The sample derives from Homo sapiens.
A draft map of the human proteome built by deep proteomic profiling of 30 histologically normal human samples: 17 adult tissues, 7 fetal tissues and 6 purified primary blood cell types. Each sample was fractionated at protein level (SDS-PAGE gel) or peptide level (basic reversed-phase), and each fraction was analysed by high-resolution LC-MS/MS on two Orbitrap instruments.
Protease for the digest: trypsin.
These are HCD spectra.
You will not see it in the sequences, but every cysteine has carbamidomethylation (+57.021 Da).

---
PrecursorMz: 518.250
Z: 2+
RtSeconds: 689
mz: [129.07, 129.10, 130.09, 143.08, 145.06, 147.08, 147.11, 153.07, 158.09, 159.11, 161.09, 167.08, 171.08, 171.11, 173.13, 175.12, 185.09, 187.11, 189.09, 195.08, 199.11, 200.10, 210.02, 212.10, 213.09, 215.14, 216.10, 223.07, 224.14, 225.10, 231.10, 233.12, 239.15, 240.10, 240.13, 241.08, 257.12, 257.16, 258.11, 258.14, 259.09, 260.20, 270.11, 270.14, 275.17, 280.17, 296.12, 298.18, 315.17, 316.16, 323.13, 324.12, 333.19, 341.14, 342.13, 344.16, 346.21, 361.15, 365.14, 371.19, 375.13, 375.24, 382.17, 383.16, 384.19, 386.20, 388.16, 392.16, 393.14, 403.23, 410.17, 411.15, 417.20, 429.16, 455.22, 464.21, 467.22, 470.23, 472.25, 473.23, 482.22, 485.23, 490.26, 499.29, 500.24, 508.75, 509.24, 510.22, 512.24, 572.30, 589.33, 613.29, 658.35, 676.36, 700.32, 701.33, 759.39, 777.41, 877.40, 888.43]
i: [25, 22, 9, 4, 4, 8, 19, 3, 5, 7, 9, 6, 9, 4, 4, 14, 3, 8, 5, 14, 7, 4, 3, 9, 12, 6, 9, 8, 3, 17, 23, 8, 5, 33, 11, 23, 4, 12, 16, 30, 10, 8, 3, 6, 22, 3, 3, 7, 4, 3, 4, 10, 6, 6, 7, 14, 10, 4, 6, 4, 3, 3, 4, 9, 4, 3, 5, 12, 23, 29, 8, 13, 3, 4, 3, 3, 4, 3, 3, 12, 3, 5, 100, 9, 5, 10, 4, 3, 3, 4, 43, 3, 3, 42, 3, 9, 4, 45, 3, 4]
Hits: {"EQ[Deamidated]TSVSGAQK": "90%", "EQTSVSGAQK at M+1": "10%"}
The 1 Da shift has two readings: isotope or deamidation.
Modified residues: deamidation on Q2 | Residues whose order the peaks leave open: E1-Q2
Interpreted peaks, taking the likeliest candidate: y1 147.11 | y2 275.17 | y3 346.21 | y4 403.23 | y5 490.26 | y6 589.33 | y7 676.36 | y8 777.41 | b2 259.09 | y1-H2O 129.10 | y1-NH3 130.09 | y2-H2O 257.16 | y2-NH3 258.14 | y4-NH3 386.20 | y5-H2O 472.25 | y5-NH3 473.23 | y6-NH3 572.30 | y7-H2O 658.35 | y8-H2O 759.39 | b2-H2O 241.08 | b3-H2O 342.13 | b4-H2O 429.16 | a2 231.10 | precursor-H2O²⁺ 509.24 | int(GA) 129.07 | int(SG) 145.06 | int(SV-CO) 159.11 | int(TS-CO) 161.09 | int(TS-H2O) 171.08 | int(SV) 187.11 | int(TS) 189.09 | int(AQ) 200.10 | int(SGA) 216.10 | int(GAQ) 257.12 | int(VSGA) 315.17 | int(SGAQ) 344.16 | int(Q[Deamidated]TSV) 417.20